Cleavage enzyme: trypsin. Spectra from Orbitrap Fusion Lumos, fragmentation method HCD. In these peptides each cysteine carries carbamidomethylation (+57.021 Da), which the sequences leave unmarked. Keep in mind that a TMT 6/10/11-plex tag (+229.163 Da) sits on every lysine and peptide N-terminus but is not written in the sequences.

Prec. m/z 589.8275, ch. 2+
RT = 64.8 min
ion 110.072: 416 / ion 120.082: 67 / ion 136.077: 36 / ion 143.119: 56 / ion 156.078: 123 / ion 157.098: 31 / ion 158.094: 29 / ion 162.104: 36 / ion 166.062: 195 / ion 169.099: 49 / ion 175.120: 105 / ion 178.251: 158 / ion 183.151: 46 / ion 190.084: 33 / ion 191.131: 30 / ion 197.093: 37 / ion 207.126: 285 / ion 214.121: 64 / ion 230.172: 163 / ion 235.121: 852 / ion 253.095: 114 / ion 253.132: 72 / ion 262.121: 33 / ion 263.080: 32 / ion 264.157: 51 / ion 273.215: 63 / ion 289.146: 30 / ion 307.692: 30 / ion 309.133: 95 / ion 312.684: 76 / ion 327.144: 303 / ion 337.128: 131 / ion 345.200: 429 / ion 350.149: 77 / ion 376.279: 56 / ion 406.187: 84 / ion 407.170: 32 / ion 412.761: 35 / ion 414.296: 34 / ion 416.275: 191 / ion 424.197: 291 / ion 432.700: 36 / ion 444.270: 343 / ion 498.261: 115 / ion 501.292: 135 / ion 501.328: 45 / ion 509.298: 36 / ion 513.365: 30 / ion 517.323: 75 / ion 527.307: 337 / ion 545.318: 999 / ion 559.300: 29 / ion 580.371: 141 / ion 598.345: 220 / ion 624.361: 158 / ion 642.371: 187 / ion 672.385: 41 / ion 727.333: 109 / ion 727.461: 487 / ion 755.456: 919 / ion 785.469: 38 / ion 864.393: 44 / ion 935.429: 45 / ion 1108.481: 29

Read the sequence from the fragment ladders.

The precursor is at m/z 589.8275, its charge is 2+, and its neutral mass is 1177.640 Da.

Take water plus a proton (19.018) as the start and read the y series from the C-terminus:
y2 190.084: +171.066 = a gap that could be G + N
y3 327.144: +137.060 = H
y4 424.197: +97.053 = P
Beyond the last y ion, up to the whole peptide (MH+): 754.45 = an unresolved gap

Take a proton (1.007) as the start and read the b series from the N-terminus:
b1 345.200: +344.193 = D with the terminal +229.16
b2 444.270: +99.070 = V
b3 545.318: +101.048 = T
b4 642.371: +97.053 = P
b5 755.456: +113.085 = L/I

The steps fix DVTPLPH(171.066 Da), where a mass stands for residues that they leave open. Read L as L or I.

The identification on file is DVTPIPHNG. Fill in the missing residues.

Gap 171.066 -> NG (171.064)
Calculated mass 1177.629 Da; observed 1177.640 Da.

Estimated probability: 0.99
What each peak is: [(545.318, "b3"), (755.456, "b5"), (235.121, "int. PH"), (727.461, "a5"), (345.200, "b1"), (110.072, "immonium H"), (444.270, "b2"), (527.307, "b3-H2O"), (327.144, "y3"), (424.197, "y4"), (207.126, "int. PH-CO"), (416.275, "a2"), (642.371, "b4"), (230.172, "intact tag"), (624.361, "b4-H2O"), (309.133, "y3-H2O"), (406.187, "y4-H2O"), (517.323, "a3"), (190.084, "y2"), (407.170, "y4-NH3"), (559.300, "int. PIPHN")]